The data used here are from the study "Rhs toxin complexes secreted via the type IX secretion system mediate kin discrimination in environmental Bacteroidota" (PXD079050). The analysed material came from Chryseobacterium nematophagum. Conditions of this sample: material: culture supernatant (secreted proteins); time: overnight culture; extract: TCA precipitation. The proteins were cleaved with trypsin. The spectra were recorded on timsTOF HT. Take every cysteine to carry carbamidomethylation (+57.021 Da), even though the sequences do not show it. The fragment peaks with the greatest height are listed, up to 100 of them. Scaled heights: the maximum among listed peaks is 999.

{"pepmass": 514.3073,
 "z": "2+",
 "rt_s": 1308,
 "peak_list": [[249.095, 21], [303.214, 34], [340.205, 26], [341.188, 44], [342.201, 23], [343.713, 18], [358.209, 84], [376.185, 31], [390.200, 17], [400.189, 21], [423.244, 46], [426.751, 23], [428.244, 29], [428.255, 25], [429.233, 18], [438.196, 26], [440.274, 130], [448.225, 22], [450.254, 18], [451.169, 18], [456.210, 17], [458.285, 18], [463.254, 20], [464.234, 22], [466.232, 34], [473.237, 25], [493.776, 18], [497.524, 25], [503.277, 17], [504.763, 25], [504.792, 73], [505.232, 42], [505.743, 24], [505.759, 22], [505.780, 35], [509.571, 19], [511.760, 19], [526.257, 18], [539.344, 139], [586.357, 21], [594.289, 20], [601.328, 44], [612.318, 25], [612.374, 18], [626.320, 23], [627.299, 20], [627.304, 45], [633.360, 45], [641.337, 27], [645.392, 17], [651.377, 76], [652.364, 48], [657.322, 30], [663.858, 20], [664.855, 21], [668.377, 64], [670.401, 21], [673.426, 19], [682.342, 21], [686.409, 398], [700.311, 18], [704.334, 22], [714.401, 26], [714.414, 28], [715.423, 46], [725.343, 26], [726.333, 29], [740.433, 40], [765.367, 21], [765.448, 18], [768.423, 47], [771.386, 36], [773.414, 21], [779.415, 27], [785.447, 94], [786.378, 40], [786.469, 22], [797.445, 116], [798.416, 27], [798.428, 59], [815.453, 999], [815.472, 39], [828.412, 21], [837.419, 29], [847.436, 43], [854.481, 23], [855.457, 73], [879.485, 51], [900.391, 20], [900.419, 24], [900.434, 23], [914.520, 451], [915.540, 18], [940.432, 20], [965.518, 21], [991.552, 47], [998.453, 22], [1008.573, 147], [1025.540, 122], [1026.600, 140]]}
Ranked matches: {"IVEFVHKR": "high, 99%"}
Modified residues: none
Calculated monoisotopic mass: 1026.5974 Da
Precursor error: +2.5 ppm
Explained intensity: 45%
Bond coverage: 6 of 7
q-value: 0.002
Measured neutral mass: 1026.600 Da
Residues whose order the peaks leave open: K7-R8
Assignments: 303.21: y2; 440.27: y3; 539.34: y4; 686.41: y5; 343.71: y5^2+; 815.45: y6; 914.52: y7; 342.20: b3; 423.24: y3-NH3; 797.45: y6-H2O; 798.43: y6-NH3; 376.19: int(VEF)